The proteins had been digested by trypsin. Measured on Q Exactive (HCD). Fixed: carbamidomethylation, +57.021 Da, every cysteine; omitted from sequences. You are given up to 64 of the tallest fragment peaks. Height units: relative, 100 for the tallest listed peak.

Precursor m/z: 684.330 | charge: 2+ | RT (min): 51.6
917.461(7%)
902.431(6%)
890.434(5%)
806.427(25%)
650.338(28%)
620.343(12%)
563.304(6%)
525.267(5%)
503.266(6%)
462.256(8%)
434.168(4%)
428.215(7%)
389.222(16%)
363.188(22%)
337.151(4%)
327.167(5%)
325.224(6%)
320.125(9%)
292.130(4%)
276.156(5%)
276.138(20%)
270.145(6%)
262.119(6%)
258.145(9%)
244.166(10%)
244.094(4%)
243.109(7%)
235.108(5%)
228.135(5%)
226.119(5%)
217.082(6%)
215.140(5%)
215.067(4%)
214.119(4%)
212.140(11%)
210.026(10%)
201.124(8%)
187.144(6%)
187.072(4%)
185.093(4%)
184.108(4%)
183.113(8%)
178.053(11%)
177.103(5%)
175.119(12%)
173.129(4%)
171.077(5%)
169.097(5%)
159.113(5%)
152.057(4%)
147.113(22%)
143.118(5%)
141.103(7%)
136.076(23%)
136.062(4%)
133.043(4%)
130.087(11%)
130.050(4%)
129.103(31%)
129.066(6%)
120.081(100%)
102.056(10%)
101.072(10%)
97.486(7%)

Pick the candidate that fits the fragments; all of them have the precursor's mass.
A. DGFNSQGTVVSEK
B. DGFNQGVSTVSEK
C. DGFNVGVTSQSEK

DGFNQGVSTVSEK, choice B.

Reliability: 0.99
Peak assignments:
m/z 147.113: y1+
m/z 276.156: y2+
m/z 363.188: y3+
m/z 462.256: y4+
m/z 563.304: y5+
m/z 650.338: y6+
m/z 806.427: y8+
m/z 320.125: b3+
m/z 434.168: b4+
m/z 129.103: y1-H2O+
m/z 130.087: y1-NH3+
m/z 258.145: y2-H2O+
m/z 917.461: y9-NH3+
m/z 292.130: a3+
m/z 173.129: int TV-CO
m/z 183.113: int TV-H2O
m/z 201.124: int TV
m/z 217.082: int SE
m/z 243.109: int NQ
m/z 262.119: int FN
m/z 101.072: imm. Q
m/z 102.056: imm. E
m/z 120.081: imm. F